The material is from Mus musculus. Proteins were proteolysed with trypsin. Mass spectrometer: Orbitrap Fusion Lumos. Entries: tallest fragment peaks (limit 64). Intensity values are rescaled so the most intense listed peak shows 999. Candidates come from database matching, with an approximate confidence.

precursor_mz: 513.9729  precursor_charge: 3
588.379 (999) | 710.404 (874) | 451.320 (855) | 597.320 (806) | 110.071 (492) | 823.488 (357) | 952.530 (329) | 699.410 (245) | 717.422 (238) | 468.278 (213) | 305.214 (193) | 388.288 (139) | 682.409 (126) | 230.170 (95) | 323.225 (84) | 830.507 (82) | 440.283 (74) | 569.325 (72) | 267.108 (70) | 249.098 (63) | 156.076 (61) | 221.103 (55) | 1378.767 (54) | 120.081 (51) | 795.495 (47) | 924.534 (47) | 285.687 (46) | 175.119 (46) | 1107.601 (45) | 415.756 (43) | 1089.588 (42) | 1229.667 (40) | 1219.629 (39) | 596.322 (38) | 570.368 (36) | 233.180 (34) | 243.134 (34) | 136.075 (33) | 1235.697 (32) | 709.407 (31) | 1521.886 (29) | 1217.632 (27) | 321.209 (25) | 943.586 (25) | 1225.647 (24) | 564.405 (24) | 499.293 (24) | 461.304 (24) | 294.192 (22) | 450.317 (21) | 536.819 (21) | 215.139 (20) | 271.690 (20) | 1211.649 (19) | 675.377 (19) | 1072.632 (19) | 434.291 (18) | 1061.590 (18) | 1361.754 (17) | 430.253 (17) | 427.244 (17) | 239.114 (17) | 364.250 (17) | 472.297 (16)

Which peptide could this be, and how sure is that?
(+304.21)-YELLEHK(+304.21)
Confidence: firm

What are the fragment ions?
- y1, 451.320
- y2, 588.379
- y3, 717.422
- y4, 830.507
- y4++, 415.756
- y5, 943.586
- y5++, 472.297
- y6, 1072.632
- y6++, 536.819
- b1, 468.278
- b2, 597.320
- b3, 710.404
- b4, 823.488
- b5, 952.530
- b6, 1089.588
- y1-NH3, 434.291
- y2-H2O, 570.368
- y3-H2O, 699.410
- a1, 440.283
- a2, 569.325
- a3, 682.409
- a4, 795.495
- a5, 924.534
- a6, 1061.590
- internal EL-CO, 215.139
- internal EH-CO, 239.114
- internal EL, 243.134
- internal EH-H2O, 249.098
- internal EH, 267.108
- Imm-H, 110.071
- Imm-Y, 136.075
- whole tag, 305.214

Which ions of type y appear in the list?
y1, y2, y3, y4, y5 and y6.

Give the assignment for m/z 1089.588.
That's b6 at m/z 1089.588, in other words the first 6 residues (YELLEH), charge 1+.

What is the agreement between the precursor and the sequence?
The calculated m/z is 513.9724, so the error is +1.0 ppm.